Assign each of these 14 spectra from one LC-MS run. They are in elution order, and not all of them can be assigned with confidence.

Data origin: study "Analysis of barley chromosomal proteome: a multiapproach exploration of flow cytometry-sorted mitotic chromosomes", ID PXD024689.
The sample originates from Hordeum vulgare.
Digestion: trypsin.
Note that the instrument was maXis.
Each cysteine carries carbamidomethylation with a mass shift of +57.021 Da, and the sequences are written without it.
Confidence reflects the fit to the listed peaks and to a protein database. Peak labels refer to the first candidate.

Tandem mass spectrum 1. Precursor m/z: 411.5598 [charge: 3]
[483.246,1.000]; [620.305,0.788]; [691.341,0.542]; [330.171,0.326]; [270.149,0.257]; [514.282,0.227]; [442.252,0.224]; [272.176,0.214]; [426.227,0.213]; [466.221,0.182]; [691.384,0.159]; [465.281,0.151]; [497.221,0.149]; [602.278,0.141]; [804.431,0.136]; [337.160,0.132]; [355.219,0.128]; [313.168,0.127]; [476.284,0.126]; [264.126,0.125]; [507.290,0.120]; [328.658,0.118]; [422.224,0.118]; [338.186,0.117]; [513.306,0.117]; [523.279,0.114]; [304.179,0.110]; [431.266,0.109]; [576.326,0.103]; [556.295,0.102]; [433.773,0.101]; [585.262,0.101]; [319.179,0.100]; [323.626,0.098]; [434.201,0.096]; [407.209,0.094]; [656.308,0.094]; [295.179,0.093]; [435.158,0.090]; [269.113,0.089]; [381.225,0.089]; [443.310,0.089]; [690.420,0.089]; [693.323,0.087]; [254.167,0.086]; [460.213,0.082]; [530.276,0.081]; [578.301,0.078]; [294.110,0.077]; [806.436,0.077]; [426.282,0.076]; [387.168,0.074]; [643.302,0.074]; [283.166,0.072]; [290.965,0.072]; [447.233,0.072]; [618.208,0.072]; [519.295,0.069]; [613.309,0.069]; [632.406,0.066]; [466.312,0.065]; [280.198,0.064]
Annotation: 426.227 y4, 483.246 y5 +G, 620.305 y6 +H, 691.341 y7 +A, 804.431 y8 +L, 466.221 y5-17, 330.171 internal-SEL
Leading candidate: VSELLAHGGHGR
Confidence: high
Chemical formula: C52H85N19O16
Theoretical neutral mass: 1231.6422 Da
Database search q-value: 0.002
Source protein: Predicted protein (LOC123443029, F2CRD6)
Location: 342-353
Organism: Hordeum vulgare
Residues the ladder does not order: V1-L4, G9-R12

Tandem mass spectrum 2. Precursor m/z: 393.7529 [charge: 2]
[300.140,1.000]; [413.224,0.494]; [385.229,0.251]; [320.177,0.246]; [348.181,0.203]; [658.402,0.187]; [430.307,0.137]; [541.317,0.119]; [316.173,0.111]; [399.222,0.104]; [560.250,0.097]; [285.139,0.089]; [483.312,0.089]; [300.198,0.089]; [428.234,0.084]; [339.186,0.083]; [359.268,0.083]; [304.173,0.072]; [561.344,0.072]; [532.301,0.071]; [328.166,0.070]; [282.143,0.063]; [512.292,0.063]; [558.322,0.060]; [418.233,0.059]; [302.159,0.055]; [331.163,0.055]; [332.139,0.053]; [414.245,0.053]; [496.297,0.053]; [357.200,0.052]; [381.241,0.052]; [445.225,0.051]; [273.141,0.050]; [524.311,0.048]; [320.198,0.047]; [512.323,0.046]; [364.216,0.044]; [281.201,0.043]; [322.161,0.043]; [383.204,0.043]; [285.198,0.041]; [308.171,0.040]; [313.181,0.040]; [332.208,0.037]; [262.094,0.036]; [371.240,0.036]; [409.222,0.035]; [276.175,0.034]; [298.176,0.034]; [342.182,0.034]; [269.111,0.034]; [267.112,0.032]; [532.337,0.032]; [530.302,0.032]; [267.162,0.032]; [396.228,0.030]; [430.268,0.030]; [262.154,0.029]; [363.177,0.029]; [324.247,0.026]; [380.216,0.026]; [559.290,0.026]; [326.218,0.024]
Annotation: no assignments
Leading candidate: unassigned

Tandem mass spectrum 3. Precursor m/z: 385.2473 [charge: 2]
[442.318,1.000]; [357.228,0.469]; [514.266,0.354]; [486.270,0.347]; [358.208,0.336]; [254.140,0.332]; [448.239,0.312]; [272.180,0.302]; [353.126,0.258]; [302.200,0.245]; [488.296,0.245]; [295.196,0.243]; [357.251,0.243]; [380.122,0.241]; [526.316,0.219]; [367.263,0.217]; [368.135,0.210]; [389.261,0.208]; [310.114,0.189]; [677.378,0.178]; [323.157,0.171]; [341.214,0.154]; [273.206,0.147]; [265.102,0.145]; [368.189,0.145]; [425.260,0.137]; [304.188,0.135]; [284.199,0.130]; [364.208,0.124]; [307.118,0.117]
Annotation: 357.251 y3 +IPK, 284.199 b3 +IAV, 526.316 b5 +EI
Leading candidate: IAVEIPK
Confidence: high
Chemical formula: C36H64N8O10
Theoretical neutral mass: 768.4745 Da
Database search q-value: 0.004
Source protein: Predicted protein (F2D7C8)
Location: 318-324
Organism: Hordeum vulgare
Residues the ladder does not order: I1-V3, P6-K7

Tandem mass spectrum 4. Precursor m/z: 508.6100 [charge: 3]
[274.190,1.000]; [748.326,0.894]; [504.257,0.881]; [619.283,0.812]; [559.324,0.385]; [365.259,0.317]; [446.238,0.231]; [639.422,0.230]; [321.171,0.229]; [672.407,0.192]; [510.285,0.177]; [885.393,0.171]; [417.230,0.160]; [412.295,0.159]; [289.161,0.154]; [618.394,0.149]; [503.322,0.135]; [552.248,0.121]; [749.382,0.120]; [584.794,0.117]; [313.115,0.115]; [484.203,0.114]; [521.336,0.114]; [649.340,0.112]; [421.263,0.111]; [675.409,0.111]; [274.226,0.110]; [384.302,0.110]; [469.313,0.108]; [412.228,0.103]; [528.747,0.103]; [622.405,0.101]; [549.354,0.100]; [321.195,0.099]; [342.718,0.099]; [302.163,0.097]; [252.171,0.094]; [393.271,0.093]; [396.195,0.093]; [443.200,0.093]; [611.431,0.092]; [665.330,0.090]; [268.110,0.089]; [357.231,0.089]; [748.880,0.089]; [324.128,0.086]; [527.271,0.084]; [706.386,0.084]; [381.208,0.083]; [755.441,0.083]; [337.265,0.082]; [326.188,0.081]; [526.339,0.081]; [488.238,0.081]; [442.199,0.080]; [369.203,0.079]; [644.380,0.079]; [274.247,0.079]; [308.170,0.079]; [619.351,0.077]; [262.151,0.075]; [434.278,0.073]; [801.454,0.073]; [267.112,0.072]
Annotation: 289.161 y2 +NR, 417.230 y3 +Q, 504.257 y4 +S, 619.283 y5 +D, 748.326 y6 +E, 885.393 y7 +H, 443.200 y7^2, 584.794 y10^2 +LGI, 469.313 b4, 526.339 b5 +G, 639.422 b6 +I, 622.405 b6-17, 611.431 a6, 412.295 internal-LKLG
Leading candidate: NLKLGIHEDSQNR
Confidence: high
Chemical formula: C63H106N22O22
Theoretical neutral mass: 1522.7852 Da
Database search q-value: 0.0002
Residues the ladder does not order: N1-K3, N12-R13

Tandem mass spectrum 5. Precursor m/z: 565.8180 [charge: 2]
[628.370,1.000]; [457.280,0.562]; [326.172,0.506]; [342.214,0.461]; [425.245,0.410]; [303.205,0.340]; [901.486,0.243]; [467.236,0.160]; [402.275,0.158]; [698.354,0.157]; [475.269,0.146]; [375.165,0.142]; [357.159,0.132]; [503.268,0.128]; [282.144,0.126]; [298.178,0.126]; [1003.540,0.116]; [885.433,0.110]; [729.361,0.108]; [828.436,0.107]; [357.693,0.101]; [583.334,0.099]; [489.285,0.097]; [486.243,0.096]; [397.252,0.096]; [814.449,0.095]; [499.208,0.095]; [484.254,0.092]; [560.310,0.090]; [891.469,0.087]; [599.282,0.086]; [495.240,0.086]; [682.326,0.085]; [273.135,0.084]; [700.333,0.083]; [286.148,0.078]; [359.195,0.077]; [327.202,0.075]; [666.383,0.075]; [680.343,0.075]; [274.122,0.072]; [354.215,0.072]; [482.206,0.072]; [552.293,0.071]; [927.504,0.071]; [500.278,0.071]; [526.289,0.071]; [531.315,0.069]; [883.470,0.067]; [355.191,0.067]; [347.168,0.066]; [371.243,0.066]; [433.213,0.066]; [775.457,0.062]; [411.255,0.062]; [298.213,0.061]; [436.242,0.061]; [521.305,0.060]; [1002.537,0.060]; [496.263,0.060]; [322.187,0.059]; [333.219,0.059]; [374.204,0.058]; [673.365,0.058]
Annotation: 303.205 y3 +VGK, 402.275 y4 +V, 531.315 y5 +E, 628.370 y6 +P, 814.449 y7 +W, 901.486 y8 +S, 1002.537 y9 +T, 503.268 b4, 729.361 b6 +PE, 828.436 b7 +V, 927.504 b8 +V, 883.470 y8-18, 486.243 b4-17, 484.254 b9-17^2, 475.269 a4, 326.172 internal-PEV, 425.245 internal-PEVV
Leading candidate: KTSWPEVVGK
Confidence: very high
Chemical formula: C52H83N13O15
Theoretical neutral mass: 1129.6132 Da
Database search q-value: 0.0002
Residues the ladder does not order: G9-K10

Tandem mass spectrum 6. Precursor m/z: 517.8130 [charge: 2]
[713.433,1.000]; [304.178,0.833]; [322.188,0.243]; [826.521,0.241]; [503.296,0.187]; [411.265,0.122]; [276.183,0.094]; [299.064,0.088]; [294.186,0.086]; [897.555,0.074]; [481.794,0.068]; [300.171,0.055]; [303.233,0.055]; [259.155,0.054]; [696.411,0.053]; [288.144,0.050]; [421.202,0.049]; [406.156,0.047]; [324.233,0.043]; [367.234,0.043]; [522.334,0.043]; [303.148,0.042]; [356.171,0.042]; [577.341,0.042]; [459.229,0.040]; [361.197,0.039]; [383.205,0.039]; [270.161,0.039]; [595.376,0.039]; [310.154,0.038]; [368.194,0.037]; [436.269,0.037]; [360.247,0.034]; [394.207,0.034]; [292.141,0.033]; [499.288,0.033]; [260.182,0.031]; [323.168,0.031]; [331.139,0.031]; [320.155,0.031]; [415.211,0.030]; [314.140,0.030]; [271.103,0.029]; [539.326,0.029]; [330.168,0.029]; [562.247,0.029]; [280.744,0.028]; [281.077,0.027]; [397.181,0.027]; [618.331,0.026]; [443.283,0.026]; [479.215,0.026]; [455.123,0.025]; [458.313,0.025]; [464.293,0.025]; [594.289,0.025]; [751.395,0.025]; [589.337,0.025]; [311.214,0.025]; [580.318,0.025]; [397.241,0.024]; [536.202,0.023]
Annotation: 503.296 y5, 713.433 y7 +PI, 826.521 y8 +I, 897.555 y9 +A, 322.188 b3 +HAI, 696.411 y7-17, 304.178 b3-18, 411.265 internal-IPIS
Leading candidate: HAIPISLAGR
Confidence: high
Chemical formula: C46H79N15O12
Theoretical neutral mass: 1033.6033 Da
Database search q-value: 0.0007
Source protein: RNA helicase (LOC123448365, A0A8I6XYU1)
Location: 171-180
Organism: Hordeum vulgare
Residues the ladder does not order: P4-I5, S6-R10

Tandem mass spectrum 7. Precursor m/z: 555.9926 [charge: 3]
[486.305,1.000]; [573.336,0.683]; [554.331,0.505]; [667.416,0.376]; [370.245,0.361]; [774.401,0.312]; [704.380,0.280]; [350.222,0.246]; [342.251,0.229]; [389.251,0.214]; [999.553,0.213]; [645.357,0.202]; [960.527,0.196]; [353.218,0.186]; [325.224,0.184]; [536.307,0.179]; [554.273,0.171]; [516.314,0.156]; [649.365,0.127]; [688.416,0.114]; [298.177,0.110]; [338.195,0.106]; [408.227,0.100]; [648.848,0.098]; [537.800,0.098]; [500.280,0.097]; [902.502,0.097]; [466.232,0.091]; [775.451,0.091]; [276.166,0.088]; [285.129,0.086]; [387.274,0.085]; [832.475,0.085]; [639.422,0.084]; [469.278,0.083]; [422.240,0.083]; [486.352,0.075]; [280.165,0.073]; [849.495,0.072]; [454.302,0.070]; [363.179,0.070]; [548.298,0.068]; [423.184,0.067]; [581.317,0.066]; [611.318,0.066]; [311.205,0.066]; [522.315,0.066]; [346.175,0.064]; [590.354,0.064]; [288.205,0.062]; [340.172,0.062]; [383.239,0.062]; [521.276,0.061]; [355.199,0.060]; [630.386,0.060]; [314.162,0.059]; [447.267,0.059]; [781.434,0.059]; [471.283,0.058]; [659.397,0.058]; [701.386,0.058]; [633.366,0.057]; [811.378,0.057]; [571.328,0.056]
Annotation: 288.205 y2 +LR, 387.274 y3 +V, 516.314 y4 +E, 645.357 y5 +E, 774.401 y6 +E, 902.502 y7 +K, 999.553 y8 +P, 500.280 y8^2, 370.245 b4, 554.331 b6 +PS, 667.416 b7 +L, 548.298 y9-17^2, 353.218 b4-17, 342.251 a4, 639.422 a7, 280.165 internal-IPS-18, 298.177 internal-IPS, 355.199 internal-PKE
Leading candidate: KGAIPSLPKEEEVLR
Confidence: very high
Chemical formula: C74H128N20O23
Theoretical neutral mass: 1664.9461 Da
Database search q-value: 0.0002
Source protein: fructokinase (LOC123445075, F2E397)
Location: 304-318
Organism: Hordeum vulgare
Residues the ladder does not order: K1-I4, P5-S6, L14-R15

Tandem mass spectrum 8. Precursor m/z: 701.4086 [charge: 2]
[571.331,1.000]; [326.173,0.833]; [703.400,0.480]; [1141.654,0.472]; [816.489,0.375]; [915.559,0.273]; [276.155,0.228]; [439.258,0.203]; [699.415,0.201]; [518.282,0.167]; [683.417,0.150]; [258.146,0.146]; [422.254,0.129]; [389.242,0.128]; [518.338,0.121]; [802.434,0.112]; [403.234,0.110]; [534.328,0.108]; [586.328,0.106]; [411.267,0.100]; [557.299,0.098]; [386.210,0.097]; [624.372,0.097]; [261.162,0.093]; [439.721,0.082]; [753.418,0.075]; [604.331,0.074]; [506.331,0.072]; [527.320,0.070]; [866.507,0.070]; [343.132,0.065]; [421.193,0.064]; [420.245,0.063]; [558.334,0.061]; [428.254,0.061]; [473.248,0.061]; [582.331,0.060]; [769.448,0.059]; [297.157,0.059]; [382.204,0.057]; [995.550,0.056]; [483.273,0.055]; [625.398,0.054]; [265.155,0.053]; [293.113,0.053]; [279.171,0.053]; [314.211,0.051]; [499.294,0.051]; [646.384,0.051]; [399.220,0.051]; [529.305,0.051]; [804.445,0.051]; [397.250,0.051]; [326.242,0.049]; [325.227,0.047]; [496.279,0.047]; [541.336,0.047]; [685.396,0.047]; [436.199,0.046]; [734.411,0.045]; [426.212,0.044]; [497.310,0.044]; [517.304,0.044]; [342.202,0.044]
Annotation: 276.155 y2 +EK, 389.242 y3 +I, 518.282 y4 +E, 646.384 y5 +K, 703.400 y6 +G, 816.489 y7 +I, 915.559 y8 +V, 1141.654 y10 +PE, 571.331 y10^2, 261.162 b2 +FI, 586.328 b5 +PEV, 699.415 b6 +I, 258.146 y2-18, 685.396 y6-18, 558.334 a5, 326.173 internal-PEV, 428.254 internal-IGKE, 439.258 internal-IPEV, 496.279 internal-PEVIG, 624.372 internal-PEVIGK
Leading candidate: FIPEVIGKEIEK
Confidence: very high
Chemical formula: C66H108N14O19
Theoretical neutral mass: 1400.7915 Da
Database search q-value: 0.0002
Source protein: Small ribosomal subunit protein eS1 (F2DFQ8)
Location: 188-199
Organism: Hordeum vulgare
Residues the ladder does not order: F1-I2, P3-E4, E11-K12

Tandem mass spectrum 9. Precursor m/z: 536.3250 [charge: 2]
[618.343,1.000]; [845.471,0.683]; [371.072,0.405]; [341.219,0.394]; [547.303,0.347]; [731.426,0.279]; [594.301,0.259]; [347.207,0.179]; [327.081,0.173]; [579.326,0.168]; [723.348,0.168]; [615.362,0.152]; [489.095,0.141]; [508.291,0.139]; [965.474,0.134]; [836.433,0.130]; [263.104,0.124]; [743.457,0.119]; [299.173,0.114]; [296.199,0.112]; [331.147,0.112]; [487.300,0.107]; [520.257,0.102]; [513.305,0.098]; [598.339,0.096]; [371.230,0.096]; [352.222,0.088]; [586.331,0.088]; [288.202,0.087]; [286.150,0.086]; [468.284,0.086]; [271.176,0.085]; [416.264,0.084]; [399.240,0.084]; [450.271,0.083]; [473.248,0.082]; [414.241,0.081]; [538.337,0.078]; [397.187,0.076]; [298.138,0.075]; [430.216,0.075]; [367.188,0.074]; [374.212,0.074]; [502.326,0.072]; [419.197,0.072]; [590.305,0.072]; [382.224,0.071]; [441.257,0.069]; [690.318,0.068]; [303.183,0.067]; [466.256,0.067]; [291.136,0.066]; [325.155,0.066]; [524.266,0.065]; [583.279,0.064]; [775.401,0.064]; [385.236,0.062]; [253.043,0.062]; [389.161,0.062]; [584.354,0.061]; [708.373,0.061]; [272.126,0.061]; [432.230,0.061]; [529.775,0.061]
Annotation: 288.202 y2 +LR, 416.264 y3 +Q, 547.303 y4 +M, 618.343 y5 +A, 731.426 y6 +I, 845.471 y7 +N, 341.219 b3 +LLN, 271.176 y2-17, 399.240 y3-17, 299.173 internal-NIA, 331.147 internal-AMQ, 430.216 internal-NIAM
Leading candidate: LLNIAMQLR
Confidence: very high
Chemical formula: C47H86N14O12S
Theoretical neutral mass: 1070.6270 Da
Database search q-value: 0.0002
Residues the ladder does not order: L8-R9

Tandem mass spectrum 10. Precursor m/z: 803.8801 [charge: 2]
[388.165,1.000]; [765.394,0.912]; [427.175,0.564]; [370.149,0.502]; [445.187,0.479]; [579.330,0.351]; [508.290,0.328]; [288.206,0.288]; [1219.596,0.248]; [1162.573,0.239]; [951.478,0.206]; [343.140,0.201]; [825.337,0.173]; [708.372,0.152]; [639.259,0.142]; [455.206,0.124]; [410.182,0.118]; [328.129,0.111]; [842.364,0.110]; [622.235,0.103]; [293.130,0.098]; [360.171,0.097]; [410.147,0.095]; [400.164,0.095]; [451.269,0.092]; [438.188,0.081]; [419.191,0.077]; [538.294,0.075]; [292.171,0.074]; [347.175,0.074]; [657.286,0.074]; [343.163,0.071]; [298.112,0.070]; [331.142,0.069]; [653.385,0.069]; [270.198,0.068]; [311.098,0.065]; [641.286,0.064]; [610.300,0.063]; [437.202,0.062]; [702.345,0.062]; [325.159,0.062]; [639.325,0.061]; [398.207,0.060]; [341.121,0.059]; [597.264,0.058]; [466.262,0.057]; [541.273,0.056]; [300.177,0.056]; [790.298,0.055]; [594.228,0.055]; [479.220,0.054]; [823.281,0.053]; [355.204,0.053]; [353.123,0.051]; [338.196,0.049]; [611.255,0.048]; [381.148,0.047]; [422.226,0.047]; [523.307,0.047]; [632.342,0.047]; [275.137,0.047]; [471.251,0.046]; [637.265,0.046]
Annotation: 288.206 y2 +LR, 451.269 y3 +Y, 508.290 y4 +G, 579.330 y5 +A, 708.372 y6 +E, 765.394 y7 +G, 951.478 y8 +W, 1162.573 y10 +PN, 1219.596 y11 +G, 610.300 y11^2, 388.165 b3 +NSW, 445.187 b4 +G, 842.364 b7 +PNW, 427.175 b4-18, 639.259 b6-17, 825.337 b7-17, 360.171 a3, 331.142 internal-SWG, 455.206 internal-WGPN
Leading candidate: NSWGPNWGEAGYLR
Confidence: very high
Chemical formula: C73H99N21O21
Theoretical neutral mass: 1605.7324 Da
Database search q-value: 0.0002
Residues the ladder does not order: N1-W3, P5-N6, L13-R14

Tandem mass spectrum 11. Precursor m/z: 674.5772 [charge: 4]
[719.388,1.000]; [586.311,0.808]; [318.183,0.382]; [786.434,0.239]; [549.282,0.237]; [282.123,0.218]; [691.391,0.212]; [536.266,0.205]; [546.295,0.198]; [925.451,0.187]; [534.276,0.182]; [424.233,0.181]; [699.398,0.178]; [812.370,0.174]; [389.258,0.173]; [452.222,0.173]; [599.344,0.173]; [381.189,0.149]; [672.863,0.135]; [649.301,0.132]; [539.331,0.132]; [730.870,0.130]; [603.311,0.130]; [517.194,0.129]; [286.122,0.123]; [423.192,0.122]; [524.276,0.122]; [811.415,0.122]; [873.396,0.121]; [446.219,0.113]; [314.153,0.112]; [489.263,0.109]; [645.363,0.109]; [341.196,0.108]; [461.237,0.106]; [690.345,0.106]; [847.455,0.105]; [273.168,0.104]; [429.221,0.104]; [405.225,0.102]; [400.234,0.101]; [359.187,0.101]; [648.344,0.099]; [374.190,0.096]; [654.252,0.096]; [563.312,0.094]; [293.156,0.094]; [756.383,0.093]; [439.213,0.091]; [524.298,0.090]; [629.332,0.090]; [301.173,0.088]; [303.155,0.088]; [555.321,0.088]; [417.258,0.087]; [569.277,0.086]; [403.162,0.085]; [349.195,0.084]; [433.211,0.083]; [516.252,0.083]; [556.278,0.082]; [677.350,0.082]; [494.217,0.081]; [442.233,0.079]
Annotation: 405.225 y3 +VMR, 534.276 y4 +E, 649.301 y5 +D, 812.370 y6 +Y, 925.451 y7 +L, 730.870 y12^2, 452.222 b5, 549.282 b6 +P, 719.388 b8 +GL, 516.252 y4-18, 424.233 a5, 691.391 a8, 282.123 internal-SGH, 286.122 internal-PMG, 381.189 internal-VSGH, 439.213 internal-MGHI, 517.194 internal-PMGCA, 536.266 internal-PMGHI
Leading candidate: AVSGHPGLPMGCAPMGHILYDEVMR
Confidence: high
Chemical formula: C116H183N33O33S4
Theoretical neutral mass: 2694.2539 Da
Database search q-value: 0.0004
Residues the ladder does not order: A1-H5, G7-L8, P9-A13, P14-I18, V23-R25

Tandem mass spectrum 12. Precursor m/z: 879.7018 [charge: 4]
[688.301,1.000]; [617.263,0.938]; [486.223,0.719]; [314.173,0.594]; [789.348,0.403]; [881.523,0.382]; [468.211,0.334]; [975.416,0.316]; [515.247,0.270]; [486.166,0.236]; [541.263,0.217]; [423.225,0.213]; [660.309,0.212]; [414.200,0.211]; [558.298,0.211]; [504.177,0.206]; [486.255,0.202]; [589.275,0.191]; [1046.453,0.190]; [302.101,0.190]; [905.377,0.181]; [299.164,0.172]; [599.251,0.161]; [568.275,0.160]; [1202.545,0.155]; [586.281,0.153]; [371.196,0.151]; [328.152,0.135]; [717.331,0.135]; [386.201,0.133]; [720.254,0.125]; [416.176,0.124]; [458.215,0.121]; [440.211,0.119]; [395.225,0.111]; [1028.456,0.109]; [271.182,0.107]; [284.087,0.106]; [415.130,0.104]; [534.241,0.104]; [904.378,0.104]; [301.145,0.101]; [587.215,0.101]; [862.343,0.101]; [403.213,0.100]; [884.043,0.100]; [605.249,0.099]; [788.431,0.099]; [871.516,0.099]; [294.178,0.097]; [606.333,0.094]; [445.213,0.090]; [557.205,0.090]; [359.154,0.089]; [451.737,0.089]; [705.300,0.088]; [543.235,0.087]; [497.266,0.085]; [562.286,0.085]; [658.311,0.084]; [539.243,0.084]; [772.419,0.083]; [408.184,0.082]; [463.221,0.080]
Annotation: 871.516 y7, 314.173 b3 +ALE, 371.196 b4 +G, 486.223 b5 +D, 617.263 b6 +M, 688.301 b7 +A, 789.348 b8 +T, 904.378 b9 +D, 975.416 b10 +A, 1046.453 b11 +A, 1202.545 b13 +GV, 468.211 b5-18, 599.251 b6-18, 660.309 a7, 302.101 internal-EGD, 562.286 internal-PMPHV
Leading candidate: ALEGDMATDAAGVPMPHVMTAPIRPDVITFVHR
Confidence: high
Chemical formula: C154H247N43O45S3
Theoretical neutral mass: 3514.7523 Da
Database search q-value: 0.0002
Source protein: Predicted protein (F2D4A4)
Location: 13-45
Organism: Hordeum vulgare
Residues the ladder does not order: A1-E3, G12-V13, P14-D26, V27-R33

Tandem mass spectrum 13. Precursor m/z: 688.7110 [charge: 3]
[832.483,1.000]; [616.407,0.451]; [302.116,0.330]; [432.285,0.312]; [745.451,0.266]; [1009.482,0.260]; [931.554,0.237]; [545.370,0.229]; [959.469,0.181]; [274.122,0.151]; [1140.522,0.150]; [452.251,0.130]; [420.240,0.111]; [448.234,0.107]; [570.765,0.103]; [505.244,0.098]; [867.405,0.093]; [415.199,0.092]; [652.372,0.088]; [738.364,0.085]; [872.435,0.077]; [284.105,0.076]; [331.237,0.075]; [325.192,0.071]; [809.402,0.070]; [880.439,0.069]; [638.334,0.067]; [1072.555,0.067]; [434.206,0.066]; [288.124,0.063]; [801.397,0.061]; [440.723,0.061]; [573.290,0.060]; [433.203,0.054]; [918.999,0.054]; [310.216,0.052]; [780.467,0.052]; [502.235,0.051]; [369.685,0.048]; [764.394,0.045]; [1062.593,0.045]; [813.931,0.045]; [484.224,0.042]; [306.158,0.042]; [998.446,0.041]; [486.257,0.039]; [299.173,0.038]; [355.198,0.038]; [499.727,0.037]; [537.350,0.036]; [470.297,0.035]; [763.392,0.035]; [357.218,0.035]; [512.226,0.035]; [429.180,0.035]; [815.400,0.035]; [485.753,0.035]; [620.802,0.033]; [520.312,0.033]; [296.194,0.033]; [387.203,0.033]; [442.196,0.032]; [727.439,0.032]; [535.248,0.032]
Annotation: 452.251 y4, 652.372 y6 +SI, 780.467 y7 +K, 764.394 y13^2, 813.931 y14^2 +V, 918.999 y16^2 +PL, 325.192 b3 +LNP, 537.350 b5 +LV, 520.312 b5-17
Leading candidate: LNPLVNEFDEIKSISAFK
Confidence: high
Chemical formula: C95H150N22O29
Theoretical neutral mass: 2063.0939 Da
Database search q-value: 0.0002
Source protein: Mitochondrial-processing peptidase subunit alpha (LOC123442902, A0A8I6WPR8)
Location: 354-371
Organism: Hordeum vulgare
Residues the ladder does not order: L1-N2, N6-I11, S13-I14, S15-K18
Likely interfering peptide: DWLSAYWTGFK [z=2] - 302.116 b2, 415.199 b3, 502.235 b4, 638.334 y5, 801.397 y6, 872.435 y7, 959.469 y8, 1072.555 y9

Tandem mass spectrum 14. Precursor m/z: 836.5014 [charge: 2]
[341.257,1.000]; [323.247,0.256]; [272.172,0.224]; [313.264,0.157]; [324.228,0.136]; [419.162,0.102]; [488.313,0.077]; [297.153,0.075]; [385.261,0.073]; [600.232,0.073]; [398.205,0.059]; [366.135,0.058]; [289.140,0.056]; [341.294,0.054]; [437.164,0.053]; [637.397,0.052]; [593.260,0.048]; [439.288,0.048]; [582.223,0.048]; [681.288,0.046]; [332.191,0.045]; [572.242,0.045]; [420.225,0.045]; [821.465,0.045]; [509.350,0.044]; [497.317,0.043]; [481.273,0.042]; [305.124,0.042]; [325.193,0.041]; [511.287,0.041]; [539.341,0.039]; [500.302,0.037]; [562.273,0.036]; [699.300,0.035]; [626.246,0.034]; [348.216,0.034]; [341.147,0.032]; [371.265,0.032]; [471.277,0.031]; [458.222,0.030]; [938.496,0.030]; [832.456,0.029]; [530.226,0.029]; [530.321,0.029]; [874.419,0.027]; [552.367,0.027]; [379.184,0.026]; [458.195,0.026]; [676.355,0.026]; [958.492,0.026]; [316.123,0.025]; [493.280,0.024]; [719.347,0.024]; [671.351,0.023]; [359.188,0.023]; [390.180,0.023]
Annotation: 488.313 y4, 821.465 y6 +WF, 341.257 b3 +KVI, 509.350 b5 +PA, 323.247 b3-18, 324.228 b3-17, 313.264 a3, 398.205 internal-PAQT, 562.273 internal-LWFD
Leading candidate: KVIPAQTLWFDILK
Confidence: high
Chemical formula: C82H130N18O19
Theoretical neutral mass: 1670.9760 Da
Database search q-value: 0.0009
Residues the ladder does not order: K1-I3, P4-A5, Q6-L8, W9-F10, D11-K14